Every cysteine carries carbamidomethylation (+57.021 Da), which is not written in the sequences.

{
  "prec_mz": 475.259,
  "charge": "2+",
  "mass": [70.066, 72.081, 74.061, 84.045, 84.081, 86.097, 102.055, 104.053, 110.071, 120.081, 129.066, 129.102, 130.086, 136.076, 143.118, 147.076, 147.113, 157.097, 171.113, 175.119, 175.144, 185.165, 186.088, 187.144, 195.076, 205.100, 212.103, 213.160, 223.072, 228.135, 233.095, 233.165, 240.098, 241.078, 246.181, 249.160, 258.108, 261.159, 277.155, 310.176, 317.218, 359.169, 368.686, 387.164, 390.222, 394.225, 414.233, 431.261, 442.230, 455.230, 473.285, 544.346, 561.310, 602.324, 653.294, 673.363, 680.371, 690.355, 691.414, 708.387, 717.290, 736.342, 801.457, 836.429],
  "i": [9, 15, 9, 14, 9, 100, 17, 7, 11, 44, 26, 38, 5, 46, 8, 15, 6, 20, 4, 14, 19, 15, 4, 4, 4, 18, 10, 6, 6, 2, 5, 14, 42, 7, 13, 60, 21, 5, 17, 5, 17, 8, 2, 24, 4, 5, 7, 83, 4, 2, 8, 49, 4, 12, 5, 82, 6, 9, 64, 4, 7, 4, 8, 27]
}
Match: IYAENAIR
Probability: 0.99
Modified residues: none
Molecular formula: C42H68N12O13
Calculated monoisotopic mass: 948.5029 Da
Share of listed intensity explained: 35%
Cleavages seen: 5 of 7
Observed mass: 948.503 Da
Order not shown by the fragments: N5-I7
Fragment annotation:
175.119,y(1)
473.285,y(4)
602.324,y(5)
673.363,y(6)
836.429,y(7)
277.155,b(2)
249.160,a(2)
84.045,imm E-H2O
86.097,imm L/I
102.055,imm E
136.076,imm Y

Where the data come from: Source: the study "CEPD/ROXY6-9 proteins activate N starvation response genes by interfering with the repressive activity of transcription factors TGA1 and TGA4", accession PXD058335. Sample source (organism): Arabidopsis thaliana. Sample conditions: strain: Col-0; material: root; treatment: biotin 150 µM, 1 h; extract: streptavidin pull-down of biotinylated proteins. Proteolysis was carried out with trypsin. MS/MS acquired on Q Exactive HF. Multiply charged fragments may be listed at their singly charged m/z, since the data were charge-deconvoluted.